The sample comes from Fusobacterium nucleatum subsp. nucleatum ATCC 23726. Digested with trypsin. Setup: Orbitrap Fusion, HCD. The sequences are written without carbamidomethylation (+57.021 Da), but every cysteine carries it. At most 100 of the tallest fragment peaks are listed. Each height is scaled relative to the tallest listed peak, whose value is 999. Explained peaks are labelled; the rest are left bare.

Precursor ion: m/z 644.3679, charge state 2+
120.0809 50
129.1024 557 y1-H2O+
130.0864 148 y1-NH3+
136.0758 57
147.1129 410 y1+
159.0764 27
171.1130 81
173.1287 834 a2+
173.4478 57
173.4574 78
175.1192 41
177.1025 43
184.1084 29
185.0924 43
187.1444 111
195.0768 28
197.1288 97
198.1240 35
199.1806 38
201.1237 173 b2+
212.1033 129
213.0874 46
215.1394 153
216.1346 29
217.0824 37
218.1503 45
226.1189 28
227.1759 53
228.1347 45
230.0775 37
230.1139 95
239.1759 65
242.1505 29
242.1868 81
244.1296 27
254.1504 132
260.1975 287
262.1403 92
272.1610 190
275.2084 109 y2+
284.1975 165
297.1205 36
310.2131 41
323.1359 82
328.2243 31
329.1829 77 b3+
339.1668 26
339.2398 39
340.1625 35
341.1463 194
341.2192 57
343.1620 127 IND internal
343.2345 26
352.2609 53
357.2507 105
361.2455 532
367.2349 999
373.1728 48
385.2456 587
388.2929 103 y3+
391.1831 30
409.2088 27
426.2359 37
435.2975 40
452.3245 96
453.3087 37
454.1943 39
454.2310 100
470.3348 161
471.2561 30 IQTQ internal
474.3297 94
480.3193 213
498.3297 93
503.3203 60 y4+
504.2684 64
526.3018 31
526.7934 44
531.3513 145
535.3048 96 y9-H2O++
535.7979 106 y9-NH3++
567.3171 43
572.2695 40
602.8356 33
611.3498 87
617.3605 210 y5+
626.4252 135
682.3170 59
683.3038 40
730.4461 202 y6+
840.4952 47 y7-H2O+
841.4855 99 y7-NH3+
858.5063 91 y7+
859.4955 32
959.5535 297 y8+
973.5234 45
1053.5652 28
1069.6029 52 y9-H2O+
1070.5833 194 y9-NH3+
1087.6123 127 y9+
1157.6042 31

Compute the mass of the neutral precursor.
1286.721 Da, found by subtracting 1.00728 from the m/z and multiplying the difference by 2.

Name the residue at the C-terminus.
Residue: lysine (K).

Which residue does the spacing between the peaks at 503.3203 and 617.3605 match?
Gap 114.0402: asparagine (N), residue mass 114.0429.

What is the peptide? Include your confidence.
SIQTQINDLKK (0.99)